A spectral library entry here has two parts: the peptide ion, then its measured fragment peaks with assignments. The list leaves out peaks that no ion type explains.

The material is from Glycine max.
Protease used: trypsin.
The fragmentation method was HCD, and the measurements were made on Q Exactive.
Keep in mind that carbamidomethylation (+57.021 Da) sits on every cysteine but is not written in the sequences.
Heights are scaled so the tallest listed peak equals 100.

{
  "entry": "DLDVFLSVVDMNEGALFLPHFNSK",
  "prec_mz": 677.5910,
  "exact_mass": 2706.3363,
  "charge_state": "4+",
  "ions": {"187.108": [26, "internal SV"],"201.123": [74, "a2"],"215.102": [14, "internal DV"],"219.080": [4, "internal DM-CO"],"229.118": [27, "b2"],"233.165": [22, "internal FL-CO"],"234.145": [4, "y2"],"235.119": [12, "internal PH"],"242.149": [4, "internal GAL"],"244.093": [10, "internal NE"],"246.090": [3, "internal MN"],"247.075": [6, "internal DM"],"247.144": [9, "internal VF"],"261.159": [12, "internal FL"],"301.114": [8, "internal NEG"],"330.180": [4, "y3-H2O"],"344.145": [43, "b3"],"348.187": [3, "y3"],"361.117": [3, "internal DMN"],"362.171": [14, "internal DVF"],"365.187": [5, "y6²⁺"],"415.218": [3, "a4"],"443.213": [16, "b4"],"475.255": [3, "internal LDVF"],"495.255": [16, "y4"],"590.281": [11, "b5"],"615.835": [9, "y11²⁺"],"632.314": [9, "y5"],"680.355": [3, "y12²⁺"],"703.364": [5, "b6"],"711.356": [4, "y6-H2O"],"729.366": [100, "y6"],"737.374": [3, "y13²⁺"],"772.386": [4, "b7-H2O"],"790.395": [3, "b7"],"802.895": [4, "y14²⁺"],"842.449": [22, "y7"],"871.455": [3, "b8-H2O"],"989.517": [23, "y8"],"1102.602": [16, "y9"],"1230.662": [9, "y11"]}
}
Certainty: very strong, 99%